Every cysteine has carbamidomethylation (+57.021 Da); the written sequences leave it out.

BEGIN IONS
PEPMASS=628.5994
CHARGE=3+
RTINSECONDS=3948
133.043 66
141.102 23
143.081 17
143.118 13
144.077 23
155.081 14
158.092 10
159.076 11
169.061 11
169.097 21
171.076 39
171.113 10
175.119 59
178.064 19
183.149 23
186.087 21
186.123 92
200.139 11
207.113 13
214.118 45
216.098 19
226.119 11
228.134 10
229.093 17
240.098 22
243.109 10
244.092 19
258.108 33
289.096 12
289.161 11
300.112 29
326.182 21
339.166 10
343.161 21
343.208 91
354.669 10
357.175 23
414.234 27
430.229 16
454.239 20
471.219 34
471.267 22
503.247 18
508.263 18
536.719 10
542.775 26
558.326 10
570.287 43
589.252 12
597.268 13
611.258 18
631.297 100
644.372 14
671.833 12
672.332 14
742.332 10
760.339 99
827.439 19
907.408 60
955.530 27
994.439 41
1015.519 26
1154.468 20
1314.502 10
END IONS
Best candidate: NVEQVCCSFECQPAR (almost certain)
Precursor error: +0.2 ppm
Explained intensity: 63%
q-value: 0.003
Protein match: Collagen alpha-1(VI) chain (COL6A1, P12109)
Peptide ends: one end was not made by the enzyme
Order not fixed by the main ion series: N1-V2, P13-A14
Fragment assignments:
631.297  y5
760.339  y6
186.123  a2
343.208  y3
133.043  imm. C(cam)
907.408  y7
175.119  y1
214.118  b2
570.287  b5
994.439  y8
471.219  b4
258.108  int(EQ)
357.175  int(VEQ)
141.102  int(PA-CO)
240.098  int(EQ-H2O)
471.267  y4
326.182  y3-NH3
343.161  b3
169.097  int(PA)
1154.468  y9
454.239  y4-NH3
289.096  int(CQ)
200.139  int(QV-CO)
226.119  int(QP)
742.332  y6-H2O
339.166  int(VEQ-H2O)
158.092  y1-NH3
1314.502  y10
228.134  int(QV)

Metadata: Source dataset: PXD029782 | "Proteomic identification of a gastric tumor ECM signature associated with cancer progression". Species sampled: Homo sapiens. Recorded for this sample: material: normal distant gastric mucosa ECM (decellularized); clinical group: gastric adenocarcinoma patient. The proteins had been digested by trypsin. Fragmentation by HCD; spectra measured on Q Exactive.